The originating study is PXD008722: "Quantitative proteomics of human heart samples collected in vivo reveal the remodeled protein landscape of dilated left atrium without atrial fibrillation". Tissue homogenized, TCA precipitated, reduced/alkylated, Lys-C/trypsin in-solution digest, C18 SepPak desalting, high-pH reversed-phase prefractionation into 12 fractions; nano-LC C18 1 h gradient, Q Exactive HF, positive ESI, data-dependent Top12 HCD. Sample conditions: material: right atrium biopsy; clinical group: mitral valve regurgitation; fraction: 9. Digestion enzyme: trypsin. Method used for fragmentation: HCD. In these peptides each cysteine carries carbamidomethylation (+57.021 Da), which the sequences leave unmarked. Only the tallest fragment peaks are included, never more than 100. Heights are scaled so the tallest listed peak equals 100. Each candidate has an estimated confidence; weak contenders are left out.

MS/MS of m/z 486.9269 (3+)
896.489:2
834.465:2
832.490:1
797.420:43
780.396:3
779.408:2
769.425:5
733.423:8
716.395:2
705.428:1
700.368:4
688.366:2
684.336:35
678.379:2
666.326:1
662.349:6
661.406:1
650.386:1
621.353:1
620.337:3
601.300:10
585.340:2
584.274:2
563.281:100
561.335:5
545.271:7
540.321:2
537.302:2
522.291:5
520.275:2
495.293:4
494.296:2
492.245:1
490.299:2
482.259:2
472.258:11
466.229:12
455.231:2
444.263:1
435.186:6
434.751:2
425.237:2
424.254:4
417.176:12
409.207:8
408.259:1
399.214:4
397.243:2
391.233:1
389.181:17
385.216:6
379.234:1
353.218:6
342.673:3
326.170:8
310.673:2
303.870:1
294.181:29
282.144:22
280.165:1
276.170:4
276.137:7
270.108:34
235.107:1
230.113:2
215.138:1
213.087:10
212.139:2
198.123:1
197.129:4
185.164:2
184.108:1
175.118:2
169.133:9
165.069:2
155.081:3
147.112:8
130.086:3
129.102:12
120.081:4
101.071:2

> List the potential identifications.
1. M[+15.9949]KPVPDLVPGN[+0.9840]FK: 99%

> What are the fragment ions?
imm F: 120.081
y1-H2O: 129.102
y1-NH3: 130.086
y1: 147.112
int PG: 155.081
int PV-CO: 169.133
int PV: 197.129
b2-CH4SO: 212.139
int PD: 213.087
int PGN[+0.9840]: 270.108
b2: 276.137
y2-H2O: 276.170
y5^2+: 282.144
y2: 294.181
int PDL: 326.170
b6^2+: 342.673
b7^2+: 399.214
b4-CH4SO: 408.259
y3: 409.207
int PGN[+0.9840]F: 417.176
int VPDL: 425.237
a4: 444.263
b4-NH3: 455.231
y4: 466.229
b4: 472.258
int PVPDL: 522.291
y5: 563.281
b6-CH4SO: 620.337
y6: 662.349
b6-H2O: 666.326
b6: 684.336
b7-CH4SO: 733.423
a7: 769.425
b7-H2O: 779.408
b7-NH3: 780.396
b7: 797.420
b8-CH4SO: 832.490
b8: 896.489

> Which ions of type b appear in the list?
b2, b4, b6, b7 and b8.

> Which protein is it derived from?
Fibrinogen alpha chain (FGA, P02671), residues 226 to 238.

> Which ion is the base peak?
That peak, m/z 563.281, is y5: the last 5 residues (PGNFK), charge 1+.